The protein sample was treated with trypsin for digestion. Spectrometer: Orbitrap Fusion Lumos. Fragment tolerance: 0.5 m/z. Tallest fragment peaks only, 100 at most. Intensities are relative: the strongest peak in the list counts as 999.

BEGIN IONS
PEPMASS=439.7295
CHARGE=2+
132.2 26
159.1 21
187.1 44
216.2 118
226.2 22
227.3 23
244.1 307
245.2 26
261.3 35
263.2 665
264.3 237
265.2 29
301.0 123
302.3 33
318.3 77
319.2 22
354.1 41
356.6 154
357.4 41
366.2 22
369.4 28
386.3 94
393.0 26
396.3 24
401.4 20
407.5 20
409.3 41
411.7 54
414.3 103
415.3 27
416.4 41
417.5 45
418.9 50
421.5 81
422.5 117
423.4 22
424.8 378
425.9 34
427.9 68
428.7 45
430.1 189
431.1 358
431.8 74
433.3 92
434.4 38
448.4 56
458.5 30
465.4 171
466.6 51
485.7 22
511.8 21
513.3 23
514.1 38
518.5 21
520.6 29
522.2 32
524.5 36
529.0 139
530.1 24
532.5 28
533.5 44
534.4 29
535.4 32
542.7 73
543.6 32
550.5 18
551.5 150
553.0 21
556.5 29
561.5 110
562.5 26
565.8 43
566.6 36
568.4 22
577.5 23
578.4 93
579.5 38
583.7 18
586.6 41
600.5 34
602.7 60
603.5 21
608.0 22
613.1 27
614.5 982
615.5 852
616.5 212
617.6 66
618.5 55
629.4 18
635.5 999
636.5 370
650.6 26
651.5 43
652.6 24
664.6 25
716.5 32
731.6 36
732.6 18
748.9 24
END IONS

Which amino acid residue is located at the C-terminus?
K, that is, lysine.

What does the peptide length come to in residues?
It has 8 residues.

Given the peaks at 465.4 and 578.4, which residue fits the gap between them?
The interval measures 113.0 and matches leucine or isoleucine (L/I), residue mass 113.1.

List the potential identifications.
GWGLFGNK, very strong, 99%

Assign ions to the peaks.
{"y2": 261.3, "y3": 318.3, "y4": 465.4, "y5": 578.4, "y6": 635.5, "b2": 244.1, "b4": 414.3, "b2-H2O": 226.2, "b4-H2O": 396.3, "a2": 216.2, "a4": 386.3, "b5 or y5-NH3": 561.5, "prec-H2O²⁺": 431.1, "immonium W": 159.1, "b4 isotope": 415.3, "y5 isotope": 579.5, "y6 isotope": 636.5}

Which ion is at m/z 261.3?
m/z 261.3 = y2; the last 2 residues (NK), charge 1+.

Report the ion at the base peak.
mz=635.5; ion=y6; description=the last 6 residues (GLFGNK), charge 1+

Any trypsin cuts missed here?
None.